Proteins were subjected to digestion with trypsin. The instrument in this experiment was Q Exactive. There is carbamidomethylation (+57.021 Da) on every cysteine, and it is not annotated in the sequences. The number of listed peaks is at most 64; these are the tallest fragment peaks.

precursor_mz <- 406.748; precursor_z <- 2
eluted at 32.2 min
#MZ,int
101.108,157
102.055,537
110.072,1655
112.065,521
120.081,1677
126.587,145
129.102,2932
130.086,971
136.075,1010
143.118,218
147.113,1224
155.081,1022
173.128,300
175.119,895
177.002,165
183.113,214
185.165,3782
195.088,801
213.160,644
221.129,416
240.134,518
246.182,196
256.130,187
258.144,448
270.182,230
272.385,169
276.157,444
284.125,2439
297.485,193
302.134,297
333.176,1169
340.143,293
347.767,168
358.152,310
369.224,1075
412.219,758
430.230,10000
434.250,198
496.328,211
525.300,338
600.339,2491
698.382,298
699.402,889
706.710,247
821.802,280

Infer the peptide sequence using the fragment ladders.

Precursor record: m/z 406.748 | charge 2+ | neutral mass 811.481 Da.

The y series is read from the C-terminus and starts from water plus a proton (19.018):
y1 147.113: +128.095 = K
y2 276.157: +129.044 = E
y3 333.176: +57.019 = G
y4 430.230: +97.054 = P
y6 600.339: +170.109 = maybe A + V, or G + L/I; order not shown
y7 699.402: +99.063 = V
Delta mass, final y ion to intact peptide (MH+): 113.09 = L/I

b ladder, starting at 1.007 for a proton, read from the N-terminus:
b2 213.160: +212.153 = maybe L/I + V; order not shown
b3 270.182: +57.022 = G

b 270.182 plus y 430.230 differs from the neutral mass plus two protons by 113.08 = L/I

Matched to IVGLPGEK, 811.480 Da calc. Telling L from I takes more than these masses.

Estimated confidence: confident
Annotation: 147.11 [y1], 276.16 [y2], 333.18 [y3], 430.23 [y4], 600.34 [y6], 699.40 [y7], 213.16 [b2], 270.18 [b3], 129.10 [y1-H2O], 130.09 [y1-NH3], 258.14 [y2-H2O], 412.22 [y4-H2O], 525.30 [y5-H2O], 185.17 [a2], 155.08 [PG internal], 284.13 [PGE internal], 101.11 [imm. K], 102.06 [imm. E]